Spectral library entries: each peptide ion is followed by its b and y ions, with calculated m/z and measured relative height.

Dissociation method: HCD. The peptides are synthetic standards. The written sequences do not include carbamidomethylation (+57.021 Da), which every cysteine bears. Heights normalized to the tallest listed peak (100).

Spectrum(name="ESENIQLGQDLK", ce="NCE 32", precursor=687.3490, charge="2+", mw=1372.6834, mass_to_charge=[560.304, 673.388, 801.446, 260.197, 914.531, 1028.573, 375.224, 147.113, 460.167, 573.251, 217.082, 503.282, 1157.616, 346.124, 701.310, 814.394, 1244.648, 457.769, 514.790], relInt=[100, 85, 69, 32, 29, 21, 19, 18, 14, 13, 13, 9, 8, 6, 2, 2, 2, 1, 1], ann=["y5", "y6", "y7", "y2", "y8", "y9", "y3", "y1", "b4", "b5", "b2", "y4", "y10", "b3", "b6", "b7", "y11", "y8^2", "y9^2"])

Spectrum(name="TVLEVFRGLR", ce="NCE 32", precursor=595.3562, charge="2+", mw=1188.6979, mass_to_charge=[201.123, 175.119, 495.298, 374.235, 1015.594, 989.589, 314.207, 345.224, 876.505, 443.250, 544.832, 845.488, 438.756, 747.462, 648.394, 324.701], relInt=[100, 96, 67, 43, 40, 26, 24, 21, 21, 18, 17, 11, 10, 9, 8, 6], ann=["b2", "y1", "y8^2", "y6^2", "b9", "y8", "b3", "y3", "y7", "b4", "y9^2", "b7", "y7^2", "y6", "y5", "y5^2"])

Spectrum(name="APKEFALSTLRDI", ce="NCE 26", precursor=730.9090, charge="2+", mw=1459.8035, mass_to_charge=[646.864, 695.390, 1035.583, 704.394, 1164.626, 888.515, 817.478, 426.235, 297.192, 665.362, 757.424, 573.303, 644.340, 607.848, 1292.721, 169.097, 617.362, 403.230, 516.314, 844.456, 1058.588, 945.504, 132.102], relInt=[100, 78, 44, 42, 41, 33, 30, 29, 24, 24, 21, 21, 20, 19, 17, 13, 12, 6, 5, 5, 3, 2, 1], ann=["y11^2", "y12^2", "y9", "y6", "y10", "y8", "y7", "b4", "b3", "b12^2", "b7", "b5", "b6", "b11^2", "y11", "b2", "y5", "y3", "y4", "b8", "b10", "b9", "y1"])

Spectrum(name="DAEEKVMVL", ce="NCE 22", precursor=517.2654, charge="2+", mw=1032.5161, mass_to_charge=[902.429, 803.360, 132.102, 231.170, 847.459, 187.071, 718.417, 672.320, 451.718, 316.114, 402.184, 424.233, 589.374, 445.157, 362.211, 573.251, 461.279, 459.752], relInt=[100, 98, 77, 40, 38, 37, 31, 22, 17, 14, 13, 10, 9, 7, 5, 3, 1, 1], ann=["b8", "b7", "y1", "y2", "y7", "b2", "y6", "b6", "b8^2", "b3", "b7^2", "y7^2", "y5", "b4", "y3", "b5", "y4", "y8^2"])

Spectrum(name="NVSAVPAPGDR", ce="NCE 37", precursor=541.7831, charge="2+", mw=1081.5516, mass_to_charge=[612.310, 869.448, 214.119, 175.119, 444.220, 711.378, 782.416, 372.188, 301.151, 515.257, 306.659, 471.256, 347.167, 290.146, 968.516, 356.193], relInt=[100, 51, 40, 19, 12, 12, 11, 8, 5, 3, 3, 2, 1, 1, 1, 1], ann=["y6", "y9", "b2", "y1", "y4", "y7", "y8", "b4", "b3", "y5", "y6^2", "b5", "y3", "y2", "y10", "y7^2"])

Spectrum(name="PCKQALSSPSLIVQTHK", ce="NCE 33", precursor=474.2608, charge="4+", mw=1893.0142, mass_to_charge=[612.346, 147.113, 513.278, 528.761, 725.430, 385.219, 511.803, 585.303, 284.172, 436.718, 485.245, 872.429, 258.091, 698.365, 306.677, 925.547, 838.515, 785.397, 555.319, 598.835, 363.219, 386.186, 1169.598], relInt=[100, 55, 39, 34, 27, 25, 24, 22, 22, 16, 13, 12, 11, 11, 10, 10, 9, 8, 8, 7, 6, 6, 5], ann=["y5", "y1", "y4", "b10^2", "y6", "y3", "y9^2", "b11^2", "y2", "b8^2", "b9^2", "b8", "b2", "b6", "y5^2", "y8", "y7", "b7", "y10^2", "y11^2", "y6^2", "b3", "b11"])

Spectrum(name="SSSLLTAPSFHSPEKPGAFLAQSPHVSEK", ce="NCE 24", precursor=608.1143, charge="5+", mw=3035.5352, mass_to_charge=[607.988, 793.069, 599.315, 850.431, 816.748, 175.071, 734.383, 375.187, 488.271, 262.103, 696.367, 489.925, 147.113, 575.293, 888.126, 783.400, 636.999, 685.857, 532.623, 657.346, 548.293, 556.286, 575.637], relInt=[100, 36, 27, 25, 16, 15, 15, 14, 14, 12, 8, 7, 6, 6, 6, 5, 5, 4, 4, 4, 3, 3, 2], ann=["y17^3", "y22^3", "y5", "y24^3", "y23^3", "b2", "y14^2", "b4", "b5", "b3", "y6", "y14^3", "y1", "b17^3", "y25^3", "y7", "y18^3", "y13^2", "y15^3", "y12^2", "y10^2", "b16^3", "y16^3"])

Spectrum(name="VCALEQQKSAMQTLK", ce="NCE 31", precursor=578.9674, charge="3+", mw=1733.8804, mass_to_charge=[738.398, 818.413, 260.106, 702.879, 778.413, 646.337, 906.508, 147.113, 331.143, 361.245, 260.197, 691.381, 581.816, 1034.566, 620.344, 1162.625, 489.303, 1291.667, 453.758, 558.279, 444.228, 1115.551, 517.787], relInt=[100, 62, 32, 32, 27, 19, 14, 13, 10, 9, 8, 7, 7, 6, 6, 4, 4, 4, 2, 2, 2, 1, 1], ann=["y13^2", "y14^2", "b2", "y12^2", "y7", "y11^2", "y8", "y1", "b3", "y3", "y2", "y6", "y10^2", "y9", "y5", "y10", "y4", "y11", "y8^2", "b10^2", "b4", "b10", "y9^2"])

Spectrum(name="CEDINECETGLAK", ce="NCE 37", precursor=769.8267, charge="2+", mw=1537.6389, mass_to_charge=[405.107, 290.081, 489.303, 218.150, 1021.462, 388.255, 778.376, 147.113, 1249.573, 618.346, 907.419, 331.234, 1134.546, 518.192, 632.234], relInt=[100, 55, 28, 24, 22, 22, 19, 13, 10, 10, 9, 7, 5, 2, 2], ann=["b3", "b2", "y5", "y2", "y9", "y4", "y7", "y1", "y11", "y6", "y8", "y3", "y10", "b4", "b5"])

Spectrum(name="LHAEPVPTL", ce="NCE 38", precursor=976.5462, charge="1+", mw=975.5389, mass_to_charge=[251.150, 322.187, 330.202, 451.230, 233.150, 647.351, 548.283], relInt=[100, 75, 39, 31, 12, 5, 5], ann=["b2", "b3", "y3", "b4", "y2", "b6", "b5"])

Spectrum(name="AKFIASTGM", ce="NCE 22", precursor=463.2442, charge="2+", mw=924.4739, mass_to_charge=[150.058, 207.080, 460.292, 466.197, 531.329, 776.430, 308.127, 395.159, 200.139, 719.409, 618.361, 726.349, 347.208, 854.444], relInt=[100, 92, 88, 87, 58, 53, 52, 45, 36, 35, 34, 28, 23, 12], ann=["y1", "y2", "b4", "y5", "b5", "b8", "y3", "y4", "b2", "b7", "b6", "y7", "b3", "y8"])